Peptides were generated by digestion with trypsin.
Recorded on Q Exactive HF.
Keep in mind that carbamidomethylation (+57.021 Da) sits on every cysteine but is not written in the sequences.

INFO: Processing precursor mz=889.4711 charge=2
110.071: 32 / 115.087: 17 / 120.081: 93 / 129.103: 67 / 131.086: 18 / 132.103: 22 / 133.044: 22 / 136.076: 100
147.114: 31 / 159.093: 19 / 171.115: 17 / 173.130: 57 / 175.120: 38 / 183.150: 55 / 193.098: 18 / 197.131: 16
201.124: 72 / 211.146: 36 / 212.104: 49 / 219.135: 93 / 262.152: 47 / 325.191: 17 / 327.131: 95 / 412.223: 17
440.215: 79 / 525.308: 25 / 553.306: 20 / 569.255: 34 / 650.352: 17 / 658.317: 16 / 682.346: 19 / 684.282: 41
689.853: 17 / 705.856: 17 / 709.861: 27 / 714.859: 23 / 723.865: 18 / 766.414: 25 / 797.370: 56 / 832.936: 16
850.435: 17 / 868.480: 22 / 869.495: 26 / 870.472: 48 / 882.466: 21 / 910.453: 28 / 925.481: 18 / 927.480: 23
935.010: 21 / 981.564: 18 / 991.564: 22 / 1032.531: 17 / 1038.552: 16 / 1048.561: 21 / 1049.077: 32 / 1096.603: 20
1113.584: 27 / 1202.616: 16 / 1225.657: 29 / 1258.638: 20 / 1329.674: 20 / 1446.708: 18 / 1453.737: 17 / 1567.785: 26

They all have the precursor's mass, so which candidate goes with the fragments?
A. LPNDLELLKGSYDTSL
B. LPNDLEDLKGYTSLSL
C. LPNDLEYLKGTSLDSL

B (LPNDLEDLKGYTSLSL). Number of matched b and y ions: 11 for A, 19 for B and 11 for C.

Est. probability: 99%
Annotated peaks: 132.103 [y1], 136.076 [Y immonium], 183.150 [a2], 201.124 [y2-H2O], 211.146 [b2], 219.135 [y2], 325.191 [b3], 327.131 [internal PND], 412.223 [a4], 440.215 [b4], 525.308 [a5], 553.306 [b5], 569.255 [internal PNDLE], 682.346 [b6], 714.859 [b13-H2O++], 723.865 [b13++], 797.370 [b7], 832.936 [y15++], 868.480 [y8], 882.466 [a8], 910.453 [b8], 981.564 [y9], 1038.552 [b9], 1096.603 [y10], 1258.638 [b11], 1446.708 [b13], 1453.737 [y13], 1567.785 [y14]